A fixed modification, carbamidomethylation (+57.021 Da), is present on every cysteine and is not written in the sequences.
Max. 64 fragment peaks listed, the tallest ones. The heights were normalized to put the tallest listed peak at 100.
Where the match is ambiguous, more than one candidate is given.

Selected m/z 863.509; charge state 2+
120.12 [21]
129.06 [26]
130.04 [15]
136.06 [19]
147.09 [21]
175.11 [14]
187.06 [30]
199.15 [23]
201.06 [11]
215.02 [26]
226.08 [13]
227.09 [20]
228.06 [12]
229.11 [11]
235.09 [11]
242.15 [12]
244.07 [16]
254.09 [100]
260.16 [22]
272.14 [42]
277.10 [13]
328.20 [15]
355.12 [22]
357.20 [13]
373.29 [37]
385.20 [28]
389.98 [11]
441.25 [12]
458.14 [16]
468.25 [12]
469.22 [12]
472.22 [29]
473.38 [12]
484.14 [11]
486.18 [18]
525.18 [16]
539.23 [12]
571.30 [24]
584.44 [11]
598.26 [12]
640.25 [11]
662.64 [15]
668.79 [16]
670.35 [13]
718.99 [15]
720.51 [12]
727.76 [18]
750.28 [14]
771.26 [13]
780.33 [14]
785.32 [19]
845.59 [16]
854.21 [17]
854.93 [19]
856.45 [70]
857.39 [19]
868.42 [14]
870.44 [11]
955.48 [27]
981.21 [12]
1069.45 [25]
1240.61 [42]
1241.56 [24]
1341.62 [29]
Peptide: GTILTGNNVADVVVILK
Confidence: 0.99
Theoretical neutral mass: 1725.0036 Da | Intensity explained: 61% | Cleavages seen: 13 of 16 | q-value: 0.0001 | Protein's organism: Drosophila melanogaster | Observed mass: 1725.003 Da | Order not shown by the fragments: G1-I3, G6-N7
Labelled peaks:
147.09 → y1
260.16 → y2
373.29 → y3
472.22 → y4
571.30 → y5
670.35 → y6
785.32 → y7
856.45 → y8
955.48 → y9
1069.45 → y10
1240.61 → y12
1341.62 → y13
272.14 → b3
385.20 → b4
486.18 → b5
771.26 → b8
870.44 → b9
129.06 → y1-H2O
242.15 → y2-H2O
355.12 → y3-H2O
254.09 → b3-H2O
468.25 → b5-H2O
525.18 → b6-H2O
640.25 → b7-NH3
244.07 → a3
357.20 → a4
458.14 → a5
854.21 → prec-H2O^2+
473.38 → y4 M+1
857.39 → y8 M+1
1241.56 → y12 M+1

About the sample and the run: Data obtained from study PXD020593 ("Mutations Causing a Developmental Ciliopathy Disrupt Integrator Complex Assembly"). Species listed for the study: Drosophila melanogaster and Homo sapiens. The sample: strain: S2. Enzymatic digestion was performed using trypsin. The spectra were recorded on Orbitrap Fusion. Fragment tolerance: 0.5 m/z.